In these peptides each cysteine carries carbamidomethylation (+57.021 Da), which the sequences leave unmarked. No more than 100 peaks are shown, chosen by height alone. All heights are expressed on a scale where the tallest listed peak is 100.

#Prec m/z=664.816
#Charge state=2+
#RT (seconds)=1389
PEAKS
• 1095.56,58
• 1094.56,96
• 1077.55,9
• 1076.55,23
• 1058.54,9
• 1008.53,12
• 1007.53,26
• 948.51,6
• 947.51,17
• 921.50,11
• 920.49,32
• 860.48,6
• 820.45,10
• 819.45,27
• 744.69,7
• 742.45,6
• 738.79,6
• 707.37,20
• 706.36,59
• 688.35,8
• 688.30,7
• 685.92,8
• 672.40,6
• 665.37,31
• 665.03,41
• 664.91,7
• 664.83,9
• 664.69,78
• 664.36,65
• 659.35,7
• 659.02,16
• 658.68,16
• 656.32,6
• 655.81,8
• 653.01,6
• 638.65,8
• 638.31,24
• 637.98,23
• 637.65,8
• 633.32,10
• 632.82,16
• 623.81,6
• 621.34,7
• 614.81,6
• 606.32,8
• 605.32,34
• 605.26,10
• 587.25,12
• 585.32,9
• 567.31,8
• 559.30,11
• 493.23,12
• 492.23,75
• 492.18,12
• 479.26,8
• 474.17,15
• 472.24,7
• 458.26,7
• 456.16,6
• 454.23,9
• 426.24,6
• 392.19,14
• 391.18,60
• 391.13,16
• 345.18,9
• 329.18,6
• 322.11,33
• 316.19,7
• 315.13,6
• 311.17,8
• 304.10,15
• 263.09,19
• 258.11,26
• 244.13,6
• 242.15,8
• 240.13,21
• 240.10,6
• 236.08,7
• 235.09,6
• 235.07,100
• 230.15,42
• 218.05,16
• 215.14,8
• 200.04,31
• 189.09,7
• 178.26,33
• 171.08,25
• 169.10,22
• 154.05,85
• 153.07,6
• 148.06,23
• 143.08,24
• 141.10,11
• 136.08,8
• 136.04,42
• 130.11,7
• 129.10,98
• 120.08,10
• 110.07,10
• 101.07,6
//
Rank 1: SM[+15.9949]SSTLTLTKDE (confidence 0.99)
Molecular formula: C53H93N13O24S; Cleavages seen: 10 of 11; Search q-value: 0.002; Measured neutral mass: 1327.617 Da; Peptide ends: one end was not made by the enzyme
What each peak is: y1 = 148.06; y2 = 263.09; y3 = 391.18; y4 = 492.23; y5 = 605.32; y6 = 706.36; y7 = 819.45; y8 = 920.49; y9 = 1007.53; y10 = 1094.56; b2 = 235.07; b3 = 322.11; y6-H2O = 688.35; y10-H2O = 1076.55; b2-CH4SO = 171.08; b3-CH4SO = 258.11; b3-H2O = 304.10; b4-H2O = 391.13; b5-H2O = 492.18; b6-H2O = 605.26; parent-CH4SO²⁺ = 632.82; parent-H2O²⁺ = 655.81; int ST = 189.09; int TL = 215.14; int TK = 230.15; int KD = 244.13; int TLT = 316.19; int TKD = 345.18; int LTKD = 458.26; b2 M+1 = 236.08; y3 M+1 = 392.19; y4 M+1 = 493.23; y5 M+1 = 606.32; parent-CH4SO²⁺ M+1 = 633.32; parent-H2O²⁺ M+1 = 656.32; y6 M+1 = 707.37; y7 M+1 = 820.45; y8 M+1 = 921.50; y9 M+1 = 1008.53; y10-H2O M+1 = 1077.55; y10 M+1 = 1095.56

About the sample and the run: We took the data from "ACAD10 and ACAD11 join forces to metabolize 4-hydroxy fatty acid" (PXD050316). The sample comes from Homo sapiens. Recorded for this sample: material: cell lysate affinity pull-down; extract: anti-HA pull-down. Proteins were proteolysed with Glu-C. The mass spectrometer used was Orbitrap Fusion Lumos, with HCD as the fragmentation method.